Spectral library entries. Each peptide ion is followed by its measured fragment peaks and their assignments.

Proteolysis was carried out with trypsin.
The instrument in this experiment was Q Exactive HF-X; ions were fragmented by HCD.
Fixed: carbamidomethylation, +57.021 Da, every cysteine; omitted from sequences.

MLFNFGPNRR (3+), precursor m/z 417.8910
1) 104.055,32 M immonium
2) 110.073,3
3) 112.089,3 R-NH3 immonium
4) 120.083,27 F immonium
5) 126.057,2
6) 129.105,3
7) 136.078,2
8) 143.120,2
9) 147.115,2
10) 158.095,2 y1-NH3
11) 159.093,2
12) 169.137,2
13) 172.118,25
14) 173.134,4
15) 175.122,16 y1
16) 185.168,2
17) 187.147,1
18) 201.126,2
19) 215.142,2
20) 217.101,3
21) 217.140,54 a2
22) 233.132,3
23) 233.168,6 LF-CO internal
24) 234.128,4 FN-CO internal
25) 245.096,2
26) 245.136,8 b2
27) 261.128,2
28) 261.163,4 LF internal
29) 262.122,11 FN internal
30) 288.208,4
31) 300.177,4 y5 2+
32) 300.928,2
33) 321.161,2
34) 338.686,4
35) 365.199,1 y6-NH3 2+
36) 373.712,7 y6 2+
37) 374.208,2 y9 3+
38) 382.206,2
39) 399.240,2
40) 399.301,2
41) 400.219,3
42) 400.314,7
43) 401.889,2
44) 413.708,1
45) 422.220,4 y7-NH3 2+
46) 426.217,3
47) 430.734,18 y7 2+
48) 436.217,3
49) 495.758,5 y8-NH3 2+
50) 504.269,100 y8 2+
51) 525.297,5 y4-NH3
52) 539.305,4
53) 552.297,2 y9-NH3 2+
54) 560.812,59 y9 2+
55) 565.805,8
56) 582.319,9 y5-NH3
57) 588.320,1
58) 599.345,3 y5
59) 729.388,6 y6-NH3
60) 746.417,2 y6
61) 833.420,1
62) 843.434,4 y7-NH3
63) 851.429,3
64) 964.517,2
Confidence in the match: 0.99

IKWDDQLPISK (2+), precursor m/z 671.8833
1) 101.073,4 Q immonium
2) 120.083,20
3) 129.104,100 y1-H2O
4) 130.089,4 y1-NH3
5) 136.078,12
6) 147.115,10 y1
7) 157.100,21
8) 157.135,6
9) 159.094,3 W immonium
10) 175.122,10
11) 177.105,9
12) 185.095,16
13) 185.131,7
14) 185.168,4
15) 187.111,9
16) 187.147,38
17) 215.107,5
18) 215.142,17
19) 216.138,3 y2-H2O
20) 223.111,5
21) 233.168,11
22) 234.148,15 y2
23) 242.190,15 b2
24) 244.170,7
25) 254.118,4
26) 261.165,5
27) 272.130,5
28) 272.166,4
29) 338.186,6
30) 362.212,4
31) 383.160,5
32) 401.172,4
33) 428.272,5 b3
34) 444.287,32 y4
35) 469.229,8
36) 557.375,3 y5
37) 565.286,3
38) 582.315,10
39) 615.339,16 y10 2+
40) 621.345,10
41) 626.280,7
42) 628.303,14
43) 658.306,4
44) 685.430,3 y6
45) 695.403,5
46) 709.356,12
47) 714.327,5
48) 782.435,13
49) 800.466,5 y7
50) 825.437,35
51) 837.414,8
52) 856.542,4
53) 877.386,4
54) 899.473,6 b7
55) 908.454,8
56) 915.491,10 y8
57) 942.466,17
58) 991.434,4
59) 1071.512,12
60) 1077.465,3
61) 1101.573,36 y9
62) 1129.632,4
63) 1158.548,22
64) 1251.556,6
Confidence in the match: 0.99